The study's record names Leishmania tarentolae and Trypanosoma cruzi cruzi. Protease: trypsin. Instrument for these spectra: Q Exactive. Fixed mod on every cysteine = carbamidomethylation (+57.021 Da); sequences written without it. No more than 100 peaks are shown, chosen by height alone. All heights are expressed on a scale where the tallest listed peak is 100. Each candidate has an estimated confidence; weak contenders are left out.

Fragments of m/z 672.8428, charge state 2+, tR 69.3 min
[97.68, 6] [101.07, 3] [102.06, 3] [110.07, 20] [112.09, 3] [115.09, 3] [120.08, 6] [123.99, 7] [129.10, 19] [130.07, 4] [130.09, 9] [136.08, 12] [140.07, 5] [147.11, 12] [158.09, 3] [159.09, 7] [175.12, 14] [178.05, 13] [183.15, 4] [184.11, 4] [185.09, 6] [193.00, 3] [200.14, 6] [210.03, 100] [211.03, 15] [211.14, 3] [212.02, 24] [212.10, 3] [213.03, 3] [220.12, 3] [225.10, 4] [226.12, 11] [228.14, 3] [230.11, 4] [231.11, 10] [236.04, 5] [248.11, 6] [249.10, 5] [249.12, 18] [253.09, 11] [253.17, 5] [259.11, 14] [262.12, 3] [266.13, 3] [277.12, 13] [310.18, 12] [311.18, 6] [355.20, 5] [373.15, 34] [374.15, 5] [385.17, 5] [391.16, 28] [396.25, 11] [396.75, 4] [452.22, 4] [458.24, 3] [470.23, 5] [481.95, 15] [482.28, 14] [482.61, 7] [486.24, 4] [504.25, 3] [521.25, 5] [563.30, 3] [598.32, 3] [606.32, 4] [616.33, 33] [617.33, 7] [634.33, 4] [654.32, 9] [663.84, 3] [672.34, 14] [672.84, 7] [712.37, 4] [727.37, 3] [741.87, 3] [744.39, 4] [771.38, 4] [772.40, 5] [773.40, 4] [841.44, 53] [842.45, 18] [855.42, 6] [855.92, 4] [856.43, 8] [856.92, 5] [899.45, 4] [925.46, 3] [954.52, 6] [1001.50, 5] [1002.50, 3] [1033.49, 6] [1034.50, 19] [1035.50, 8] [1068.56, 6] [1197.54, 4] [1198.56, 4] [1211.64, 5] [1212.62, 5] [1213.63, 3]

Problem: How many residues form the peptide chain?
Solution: The peptide is 11 residues long.

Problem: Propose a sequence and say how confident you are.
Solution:
1. EFNLPQPEKDK, very high, 99%

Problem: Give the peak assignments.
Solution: 147.11: y1+ | 616.33: y5+ | 744.39: y6+ | 841.44: y7+ | 954.52: y8+ | 1068.56: y9+ | 277.12: b2+ | 391.16: b3+ | 504.25: b4+ | 1198.56: b10+ | 129.10: y1-H2O+ | 130.09: y1-NH3+ | 598.32: y5-H2O+ | 727.37: y6-NH3+ | 259.11: b2-H2O+ | 373.15: b3-H2O+ | 486.24: b4-H2O+ | 102.06: a1+ | 249.12: a2+ | 663.84: prec-H2O++ | 672.84: prec++ | 355.20: internal-PEK | 452.22: internal-PQPE | 470.23: internal-PEKD | 101.07: Q immonium | 120.08: F immonium | 374.15: b3-H2O+ isotope | 617.33: y5+ isotope | 842.45: y7+ isotope